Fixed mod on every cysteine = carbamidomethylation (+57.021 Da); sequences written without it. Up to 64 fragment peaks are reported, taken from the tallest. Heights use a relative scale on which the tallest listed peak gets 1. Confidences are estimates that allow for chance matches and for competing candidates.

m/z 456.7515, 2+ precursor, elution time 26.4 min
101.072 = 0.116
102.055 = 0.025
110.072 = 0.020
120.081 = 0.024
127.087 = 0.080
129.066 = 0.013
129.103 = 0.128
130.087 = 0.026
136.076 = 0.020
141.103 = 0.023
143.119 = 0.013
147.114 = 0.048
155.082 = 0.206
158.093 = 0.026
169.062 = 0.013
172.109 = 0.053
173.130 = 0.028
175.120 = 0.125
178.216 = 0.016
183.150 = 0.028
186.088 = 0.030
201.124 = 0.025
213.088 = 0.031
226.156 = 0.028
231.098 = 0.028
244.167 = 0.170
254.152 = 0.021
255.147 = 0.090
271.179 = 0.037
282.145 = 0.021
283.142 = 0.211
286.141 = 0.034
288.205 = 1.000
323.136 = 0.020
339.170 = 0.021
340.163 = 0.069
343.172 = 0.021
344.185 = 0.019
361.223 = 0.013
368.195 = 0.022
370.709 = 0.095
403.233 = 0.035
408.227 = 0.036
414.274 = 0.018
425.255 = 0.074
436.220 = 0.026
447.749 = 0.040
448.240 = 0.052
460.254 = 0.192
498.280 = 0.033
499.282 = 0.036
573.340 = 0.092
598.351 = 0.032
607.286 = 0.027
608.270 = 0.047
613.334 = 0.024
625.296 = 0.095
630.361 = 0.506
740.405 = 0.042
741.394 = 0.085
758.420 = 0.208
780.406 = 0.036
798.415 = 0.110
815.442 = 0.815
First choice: PGQGLGDLR
Match confidence: firm
Alternative assignments: -
Chemical formula: C38H65N13O13; Bond coverage: 8 of 8; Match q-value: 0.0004; Observed mass: 911.488 Da; Peptide ends: one end was not made by the enzyme; Residues the ladder does not order: none
Fragment ions:
101.072 = 0.116 immonium Q
102.055 = 0.025 ?
110.072 = 0.020 ?
120.081 = 0.024 ?
127.087 = 0.080 a2
129.066 = 0.013 ?
129.103 = 0.128 ?
130.087 = 0.026 ?
136.076 = 0.020 ?
141.103 = 0.023 ?
143.119 = 0.013 ?
147.114 = 0.048 ?
155.082 = 0.206 b2
158.093 = 0.026 y1-NH3
169.062 = 0.013 ?
172.109 = 0.053 ?
173.130 = 0.028 ?
175.120 = 0.125 y1
178.216 = 0.016 ?
183.150 = 0.028 ?
186.088 = 0.030 internal GQ
201.124 = 0.025 ?
213.088 = 0.031 ?
226.156 = 0.028 ?
231.098 = 0.028 ?
244.167 = 0.170 ?
254.152 = 0.021 ?
255.147 = 0.090 a3
271.179 = 0.037 y2-NH3
282.145 = 0.021 ?
283.142 = 0.211 b3
286.141 = 0.034 internal LGD
288.205 = 1.000 y2
323.136 = 0.020 b4-NH3
339.170 = 0.021 ?
340.163 = 0.069 b4
343.172 = 0.021 ?
344.185 = 0.019 ?
361.223 = 0.013 ?
368.195 = 0.022 ?
370.709 = 0.095 y7-H2O^2
403.233 = 0.035 y3
408.227 = 0.036 y8^2
414.274 = 0.018 ?
425.255 = 0.074 ?
436.220 = 0.026 b5-NH3
447.749 = 0.040 prec-H2O^2
448.240 = 0.052 prec-NH3^2
460.254 = 0.192 y4
498.280 = 0.033 ?
499.282 = 0.036 ?
573.340 = 0.092 y5
598.351 = 0.032 ?
607.286 = 0.027 b7-H2O
608.270 = 0.047 b7-NH3
613.334 = 0.024 y6-NH3
625.296 = 0.095 b7
630.361 = 0.506 y6
740.405 = 0.042 y7-H2O
741.394 = 0.085 y7-NH3
758.420 = 0.208 y7
780.406 = 0.036 ?
798.415 = 0.110 y8-NH3
815.442 = 0.815 y8

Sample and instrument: These are HCD spectra acquired on Orbitrap Fusion ETD. The sample consists of synthetic peptides.